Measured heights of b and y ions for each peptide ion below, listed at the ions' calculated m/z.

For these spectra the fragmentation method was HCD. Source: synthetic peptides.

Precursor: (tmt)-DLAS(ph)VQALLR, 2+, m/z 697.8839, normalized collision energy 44
175.119 100 y1
288.203 13 y2
345.197 71 b1
401.287 8 y3
458.281 28 b2
529.318 22 b3
600.383 9 y5
699.451 10 y6

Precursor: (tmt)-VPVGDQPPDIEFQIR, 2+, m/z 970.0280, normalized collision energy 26
175.119 7 y1
288.203 1 y2
329.239 100 b1
416.262 1 y3
426.291 2 b2
525.360 7 b3
557.798 3 y9++
563.330 9 y4
582.381 2 b4
692.373 2 y5
697.408 50 b5
805.457 26 y6
805.912 40 y14++
825.467 19 b6
920.484 1 y7
922.520 2 b7
1017.536 5 y8
1114.589 23 y9
1134.599 14 b9
1242.648 28 y10
1247.683 2 b10
1357.675 1 y11
1376.726 4 b11
1414.696 5 y12
1513.765 1 y13
1610.817 42 y14
1764.937 1 b14

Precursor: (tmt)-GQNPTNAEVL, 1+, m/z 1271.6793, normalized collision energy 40
287.192 53 b1
415.250 76 b2
529.293 100 b3
626.346 12 b4
727.394 10 b5
841.437 26 b6
912.474 9 b7
1041.516 4 b8

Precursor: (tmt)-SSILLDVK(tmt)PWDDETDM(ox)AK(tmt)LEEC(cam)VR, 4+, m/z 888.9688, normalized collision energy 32
175.119 17 y1
274.187 2 y2
317.202 7 b1
404.234 5 b2
434.218 9 y3
517.318 14 b3
563.261 13 y4
581.826 3 y7++
617.345 7 y8++
630.402 15 b4
657.924 100 b8++
690.862 35 y9++
706.450 3 b9++
743.486 12 b5
748.376 2 y10++
798.900 6 y11++
805.387 7 y6
857.003 31 b11++
858.513 97 b6
863.421 18 y12++
899.121 77 y18+++
914.516 30 b12++
916.829 7 b18+++
920.935 17 y13++
937.463 3 y19+++
957.582 8 b7
979.038 11 b13++
997.538 6 b20+++
1012.852 5 y21+++
1029.562 5 b14++
1040.552 6 b21+++
1071.488 3 y15++
1087.075 33 b15++
1120.014 28 y16++
1126.919 13 b23+++
1162.645 4 y7

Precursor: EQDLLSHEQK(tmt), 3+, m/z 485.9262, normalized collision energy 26
258.108 3 b2
376.276 9 y1
385.722 24 y4++
429.238 72 y5++
485.780 100 y6++
504.334 11 y2
542.322 22 y7++
599.835 72 y8++
633.377 14 y3
663.864 2 y9++
770.436 2 y4
857.468 3 y5

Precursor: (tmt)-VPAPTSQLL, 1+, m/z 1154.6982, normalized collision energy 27
329.239 39 b1
426.291 2 b2
460.277 1 y4
497.328 32 b3
594.381 1 b4
658.377 34 y6
729.414 2 y7
782.461 7 b6
826.467 100 y8
910.520 18 b7
1023.604 20 b8